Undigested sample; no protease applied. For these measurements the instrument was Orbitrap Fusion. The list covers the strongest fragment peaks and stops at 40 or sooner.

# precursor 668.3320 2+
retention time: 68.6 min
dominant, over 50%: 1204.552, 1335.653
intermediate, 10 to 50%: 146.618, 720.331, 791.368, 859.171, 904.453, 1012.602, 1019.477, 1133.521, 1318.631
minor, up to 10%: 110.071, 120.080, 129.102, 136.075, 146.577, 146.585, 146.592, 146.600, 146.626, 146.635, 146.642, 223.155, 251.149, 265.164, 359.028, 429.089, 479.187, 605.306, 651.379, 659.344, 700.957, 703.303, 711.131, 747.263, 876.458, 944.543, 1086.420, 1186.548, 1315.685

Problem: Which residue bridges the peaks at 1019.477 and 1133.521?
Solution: The step is 114.044; asparagine (N) has residue mass 114.043 and matches it.

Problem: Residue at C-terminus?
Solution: That is leucine or isoleucine (L/I).

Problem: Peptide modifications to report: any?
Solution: No modification to report.

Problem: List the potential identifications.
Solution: RLYGDDALDNAL
Reliability: confident

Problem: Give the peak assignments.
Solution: {"605.31": "b5", "720.33": "b6", "791.37": "b7", "904.45": "b8", "1019.48": "b9", "1133.52": "b10", "1204.55": "b11", "703.30": "b6-NH3", "1186.55": "b11-H2O", "876.46": "a8", "1335.65": "prec", "136.08": "imm(Y)"}

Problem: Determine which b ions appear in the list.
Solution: b5, b6, b7, b8, b9, b10 and b11.

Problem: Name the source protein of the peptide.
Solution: Exportin-7 (XPO7, Q9UIA9), residues 854 to 865.

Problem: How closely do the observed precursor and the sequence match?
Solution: Compared with the calculated m/z (668.3306), the error amounts to +2.1 ppm.

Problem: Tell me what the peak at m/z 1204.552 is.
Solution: The signal at m/z 1204.552 is annotated b11: the first 11 residues (RLYGDDALDNA), charge 1+.